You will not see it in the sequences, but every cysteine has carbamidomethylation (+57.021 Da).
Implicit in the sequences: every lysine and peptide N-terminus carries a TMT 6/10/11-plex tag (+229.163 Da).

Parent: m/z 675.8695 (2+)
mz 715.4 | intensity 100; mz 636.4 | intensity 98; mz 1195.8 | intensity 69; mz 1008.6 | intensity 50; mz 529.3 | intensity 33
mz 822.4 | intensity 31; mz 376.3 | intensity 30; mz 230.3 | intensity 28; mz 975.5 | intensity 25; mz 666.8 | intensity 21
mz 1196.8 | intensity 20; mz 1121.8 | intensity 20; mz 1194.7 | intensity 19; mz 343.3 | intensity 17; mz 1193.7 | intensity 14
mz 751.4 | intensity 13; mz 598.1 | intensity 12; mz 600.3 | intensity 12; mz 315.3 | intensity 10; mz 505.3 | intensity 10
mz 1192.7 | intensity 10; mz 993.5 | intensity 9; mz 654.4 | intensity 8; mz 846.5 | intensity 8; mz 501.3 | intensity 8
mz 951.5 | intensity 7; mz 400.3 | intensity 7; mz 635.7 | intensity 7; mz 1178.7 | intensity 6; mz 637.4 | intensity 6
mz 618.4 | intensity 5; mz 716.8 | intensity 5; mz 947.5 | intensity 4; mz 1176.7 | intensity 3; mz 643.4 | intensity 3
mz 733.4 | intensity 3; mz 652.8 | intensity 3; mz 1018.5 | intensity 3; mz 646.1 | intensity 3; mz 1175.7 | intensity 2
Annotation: 376.3 = y1, 505.3 = y2, 636.4 = y3, 751.4 = y4, 822.4 = y5, 951.5 = y6, 1008.6 = y7, 343.3 = b1, 400.3 = b2, 529.3 = b3, 600.3 = b4, 715.4 = b5, 846.5 = b6, 975.5 = b7, 618.4 = y3-H2O, 733.4 = y4-H2O, 315.3 = a1, 501.3 = a3, 947.5 = a7, 666.8 = precursor-H2O^2, 637.4 = y3 13C
Interpretation: LGEADMEK, 0.99
Modifications: only the fixed ones
Chemical formula: C52[13C]8H101N11[15N]2O19S
Intensity explained: 67%
Backbone bonds with an ion: 7 of 7
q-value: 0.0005
From protein: dihydropyrimidinase (PAPYR_8362, A0ABQ8UDF3)
Stretches of unproven order: none

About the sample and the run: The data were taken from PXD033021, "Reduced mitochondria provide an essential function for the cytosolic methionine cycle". The sample under study is from Paratrimastix pyriformis. Proteins were digested with trypsin. For these measurements the instrument was Orbitrap Fusion and fragmentation was done by CID. Low-resolution MS/MS; allow 0.5 m/z on fragment masses.